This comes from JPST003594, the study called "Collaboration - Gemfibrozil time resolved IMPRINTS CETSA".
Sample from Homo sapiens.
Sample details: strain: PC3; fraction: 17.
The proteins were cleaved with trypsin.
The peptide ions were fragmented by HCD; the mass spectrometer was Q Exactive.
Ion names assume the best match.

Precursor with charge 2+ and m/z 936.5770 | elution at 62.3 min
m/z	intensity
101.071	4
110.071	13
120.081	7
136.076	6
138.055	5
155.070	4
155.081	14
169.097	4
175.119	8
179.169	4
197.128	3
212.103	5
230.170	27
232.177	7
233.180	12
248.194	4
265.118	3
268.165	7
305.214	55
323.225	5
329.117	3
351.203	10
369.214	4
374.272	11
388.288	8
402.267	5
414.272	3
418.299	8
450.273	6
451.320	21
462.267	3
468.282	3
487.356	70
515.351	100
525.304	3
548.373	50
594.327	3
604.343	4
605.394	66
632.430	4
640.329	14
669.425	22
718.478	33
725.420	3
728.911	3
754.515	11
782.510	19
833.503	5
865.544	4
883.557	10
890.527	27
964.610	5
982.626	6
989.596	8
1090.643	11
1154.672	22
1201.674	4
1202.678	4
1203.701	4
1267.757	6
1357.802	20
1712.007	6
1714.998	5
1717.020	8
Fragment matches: 451.320: y1, 548.373: y2, 605.394: y3, 718.478: y4, 833.503: y5, 890.527: y6, 989.596: y7, 1090.643: y8, 1357.802: y11, 402.267: b1, 515.351: b2, 669.425: b4, 782.510: b5, 883.557: b6, 982.626: b7, 1154.672: b9, 1267.757: b10, 865.544: b6-H2O, 964.610: b7-H2O, 374.272: a1, 487.356: a2, 754.515: a5, 155.081: PG internal, 268.165: LPG internal, 369.214: PGIT internal, 468.282: PGITV internal, 525.304: PGITVG internal, 305.214: tag ion
What it could be:
1) [TMTpro]-PLPGITVGDIGPK[TMTpro] [0.99]
Theoretical neutral mass: 1871.1377 Da
Mass error: +0.9 ppm
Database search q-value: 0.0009
Protein: Peroxisomal acyl-coenzyme A oxidase 1 (ACOX1, Q15067)
Residues: 217-229
Organism: Homo sapiens
Measured neutral mass: 1871.139 Da